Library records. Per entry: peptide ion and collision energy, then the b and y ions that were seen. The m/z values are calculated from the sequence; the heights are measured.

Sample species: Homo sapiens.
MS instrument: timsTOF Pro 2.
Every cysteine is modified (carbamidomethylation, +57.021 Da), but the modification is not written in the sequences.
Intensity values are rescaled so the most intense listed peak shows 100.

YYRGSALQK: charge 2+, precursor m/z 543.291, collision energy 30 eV
388.2554 27 y3+
459.2926 33 y4+
603.3461 32 y6+
627.2885 26 b5+
698.3256 38 b6+
759.4471 28 y7+
811.4097 100 b7+
922.5105 39 y8+
939.4683 37 b8+

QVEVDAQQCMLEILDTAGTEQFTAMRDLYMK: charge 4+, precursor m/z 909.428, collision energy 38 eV
357.1768 38 b3+
456.2453 61 b4+
554.3007 39 y4+
571.2722 41 b5+
642.3093 31 b6+
669.3276 43 y5+
770.3679 40 b7+
845.9000 90 y14++
881.4186 58 y15++
898.4265 42 b8+
931.9424 25 y16++
956.4692 44 y7+
989.4559 100 y17++
1027.5063 53 y8+
1045.9979 69 y18++
1058.4572 37 b9+
1102.5399 47 y19++
1128.5540 35 y9+
1167.0613 39 y20++
1189.4977 41 b10+
1223.6033 48 y21++
1289.1235 68 y22++
1431.6243 32 b12+
1433.1681 37 y24++

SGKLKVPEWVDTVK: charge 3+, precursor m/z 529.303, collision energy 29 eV
246.1812 19 y2+
307.2052 41 b6++
347.2289 33 y3+
374.2054 48 y6++
386.2398 25 b4+
420.2529 43 b8++
462.2558 81 y4+
487.2531 100 y8++
513.2925 34 b9++
514.3348 54 b5+
561.3243 46 y5+
562.8268 31 b10++
600.8348 24 y10++
613.4032 56 b6+
620.3402 34 b11++
657.3768 28 y11++
670.8641 23 b12++
710.4559 20 b7+
721.4243 21 y12++
747.4036 54 y6+
749.9351 28 y13++
839.4985 17 b8+
876.4462 27 y7+
973.4989 34 y8+
1025.5779 9 b9+
1072.5674 18 y9+
1200.6624 6 y10+
1239.6732 9 b11+

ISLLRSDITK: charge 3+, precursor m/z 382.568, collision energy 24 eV
248.1605 69 y2+
516.8060 100 y9++
563.3035 62 y5+
719.4046 66 y6+
785.4516 73 b7+
832.4887 74 y7+

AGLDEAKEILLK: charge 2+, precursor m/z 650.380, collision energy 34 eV
685.3515 62 b7+
814.3941 50 b8+
927.4782 52 b9+
943.5823 50 y8+
1040.5623 100 b10+
1058.6093 68 y9+
1153.6464 26 b11+

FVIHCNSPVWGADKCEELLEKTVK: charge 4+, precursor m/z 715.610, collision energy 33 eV
247.1441 63 b2+
347.2289 68 y3+
359.2289 86 y6++
360.2282 100 b3+
386.1840 80 b6++
415.7709 93 y7++
429.7000 59 b7++
475.3239 47 y4+
478.2263 84 b8++
480.2922 64 y8++
497.2871 70 b4+
604.3665 64 y5+
624.8289 82 y10++
657.3177 71 b5+
688.8763 61 y11++
717.4505 47 y6+
771.3607 16 b6+
781.9084 90 y13++
810.4191 58 y14++
830.5346 59 y7+
858.3927 95 b7+
903.4587 95 y15++
950.9271 55 b16++
952.9930 65 y16++
955.4454 20 b8+
959.5771 42 y8+
1001.5193 48 y17++
1015.4484 58 b17++
1045.0354 45 y18++
1054.5139 93 b9+
1071.9904 66 b18++
1088.6198 29 y9+
1182.0721 70 y20++
1240.5931 55 b10+
1248.6504 34 y10+
1483.6787 50 b13+

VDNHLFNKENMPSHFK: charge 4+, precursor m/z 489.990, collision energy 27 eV
294.1812 40 y2+
308.1661 51 y5++
431.2401 21 y3+
466.2045 37 b4+
495.2291 57 y8++
518.2722 35 y4+
549.2723 42 b9++
579.2885 21 b5+
615.3250 100 y5+
616.2980 63 y10++
746.3654 36 y6+
746.3743 65 y12++
840.3999 21 b7+
860.4083 12 y7+
929.4387 21 y15++
989.4509 22 y8+
1211.5803 33 b10+

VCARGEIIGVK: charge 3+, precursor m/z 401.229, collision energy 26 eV
246.1812 13 y2+
260.1064 6 b2+
303.2027 24 y3+
331.1435 3 b3+
337.1580 13 b6++
416.2867 25 y4+
436.2716 10 y8++
471.7902 38 y9++
487.2446 11 b4+
528.2869 12 b10++
529.3708 8 y5+
544.2661 7 b5+
551.8055 100 y10++
658.4134 7 y6+
673.3086 31 b6+
715.4349 12 y7+
786.3927 15 b7+
871.5359 6 y8+
899.4767 2 b8+
956.4982 28 b9+